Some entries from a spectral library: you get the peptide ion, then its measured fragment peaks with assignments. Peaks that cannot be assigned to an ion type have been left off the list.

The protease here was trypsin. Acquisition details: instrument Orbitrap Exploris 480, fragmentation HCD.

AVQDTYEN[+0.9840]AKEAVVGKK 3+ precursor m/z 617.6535
m_z: 143.118, ab: 1.00, ann: a_2
m_z: 840.924, ab: 0.66, ann: y_15++
m_z: 832.414, ab: 0.66, ann: y_15-NH3++
m_z: 776.895, ab: 0.52, ann: y_14++
m_z: 129.102, ab: 0.48, ann: y_1-H2O
m_z: 171.113, ab: 0.33, ann: b_2
m_z: 719.382, ab: 0.23, ann: y_13++
m_z: 101.071, ab: 0.22, ann: imm. Q
m_z: 831.919, ab: 0.21, ann: y_15-H2O++
m_z: 102.055, ab: 0.18, ann: imm. E
m_z: 136.076, ab: 0.16, ann: imm. Y
m_z: 147.113, ab: 0.16, ann: y_1
m_z: 668.856, ab: 0.16, ann: y_12++
m_z: 587.326, ab: 0.11, ann: y_11++
m_z: 767.890, ab: 0.10, ann: y_14-H2O++
m_z: 465.292, ab: 0.09, ann: y_9++
m_z: 730.452, ab: 0.09, ann: y_7
m_z: 332.230, ab: 0.09, ann: y_3
m_z: 431.296, ab: 0.08, ann: y_4
Chance of being right: 95%

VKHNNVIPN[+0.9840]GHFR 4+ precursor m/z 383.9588
m_z: 364.677, ab: 1.00, ann: y_6++
m_z: 631.294, ab: 0.49, ann: y_5
m_z: 728.346, ab: 0.32, ann: y_6
m_z: 516.268, ab: 0.20, ann: y_4
m_z: 346.696, ab: 0.18, ann: b_6++
m_z: 110.071, ab: 0.18, ann: imm. H
m_z: 692.383, ab: 0.13, ann: b_6
m_z: 258.638, ab: 0.13, ann: y_4++
m_z: 175.119, ab: 0.12, ann: y_1
m_z: 593.317, ab: 0.11, ann: b_5
m_z: 576.291, ab: 0.11, ann: b_5-NH3
m_z: 297.161, ab: 0.11, ann: b_5++
m_z: 120.081, ab: 0.10, ann: imm. F
m_z: 288.648, ab: 0.10, ann: b_5-NH3++
m_z: 322.188, ab: 0.09, ann: y_2
m_z: 316.149, ab: 0.08, ann: y_5++
m_z: 230.126, ab: 0.08, ann: y_3++
m_z: 213.086, ab: 0.08, ann: internal PN[+0.9840]
m_z: 338.181, ab: 0.06, ann: b_6-NH3++
m_z: 243.453, ab: 0.06, ann: y_6+++
m_z: 675.359, ab: 0.06, ann: b_6-NH3
m_z: 465.222, ab: 0.05, ann: internal HNNV
Chance of being right: 99%